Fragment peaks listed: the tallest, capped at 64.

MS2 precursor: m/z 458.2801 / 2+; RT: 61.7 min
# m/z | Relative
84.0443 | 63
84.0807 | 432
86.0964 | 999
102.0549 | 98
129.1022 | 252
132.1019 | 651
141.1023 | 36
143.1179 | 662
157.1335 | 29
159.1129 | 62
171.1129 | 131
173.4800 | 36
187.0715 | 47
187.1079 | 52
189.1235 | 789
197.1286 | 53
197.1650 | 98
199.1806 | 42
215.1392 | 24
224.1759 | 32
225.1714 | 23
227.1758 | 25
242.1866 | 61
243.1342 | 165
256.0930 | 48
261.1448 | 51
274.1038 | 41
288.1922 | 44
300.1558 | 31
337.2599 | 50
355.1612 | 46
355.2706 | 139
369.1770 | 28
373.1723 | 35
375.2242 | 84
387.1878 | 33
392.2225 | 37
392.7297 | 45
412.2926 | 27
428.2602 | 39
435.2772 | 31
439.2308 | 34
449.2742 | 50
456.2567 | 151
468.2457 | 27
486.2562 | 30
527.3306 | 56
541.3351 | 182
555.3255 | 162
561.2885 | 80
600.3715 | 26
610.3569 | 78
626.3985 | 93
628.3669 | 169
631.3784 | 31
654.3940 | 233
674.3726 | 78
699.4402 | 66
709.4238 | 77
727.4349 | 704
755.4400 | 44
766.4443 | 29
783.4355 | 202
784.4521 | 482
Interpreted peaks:
immonium E-H2O	84.0443
immonium K-NH3	84.0807
immonium L/I	86.0964
immonium E	102.0549
y(1)	132.1019
int(SV-CO)	159.1129
y(2)-H2O	171.1129
int(GE)	187.0715
int(SV)	187.1079
y(2)	189.1235
int(LL-CO)	199.1806
b(2)-H2O	224.1759
int(LL)	227.1758
b(2)	242.1866
int(GES-H2O)	256.0930
int(GES)	274.1038
y(3)	288.1922
int(LGE)	300.1558
b(3)-H2O	337.2599
b(3)	355.2706
int(GESV)	373.1723
y(4)	375.2242
int(LGES)	387.1878
b(8)^2	392.7297
b(4)	412.2926
parent-H2O^2	449.2742
y(5)-H2O	486.2562
b(5)	541.3351
y(6)	561.2885
a(6)	600.3715
b(6)-H2O	610.3569
b(6)	628.3669
y(7)	674.3726
a(7)	699.4402
b(7)-H2O	709.4238
b(7)	727.4349
b(8)-H2O	766.4443
b(8)	784.4521
Suggested sequence: KLLGESVGI
Certainty: almost certain
Elemental formula: C41H74N10O13 | Calculated mass: 914.5437 Da | Precursor mass error: +2.1 ppm | Bond coverage: 7 of 8 | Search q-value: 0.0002 | Source protein: Transmembrane protein 101 (TMEM101, Q96IK0) | Residues: 238-246 | Observed mass: 914.546 Da

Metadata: The origin of the sample is Homo sapiens. Experimental condition: run type: fraction series; strain: SK-N-MC expressing HLA-A*02:01; material: cells; health: Ewing sarcoma; treatment: interferon gamma; dose: 100 IU/mL; time: 24 h; extract: HLA class I peptides (bb7.2 immunoprecipitation); fraction: 1. Undigested sample; no protease applied. Setup: Orbitrap Fusion, HCD.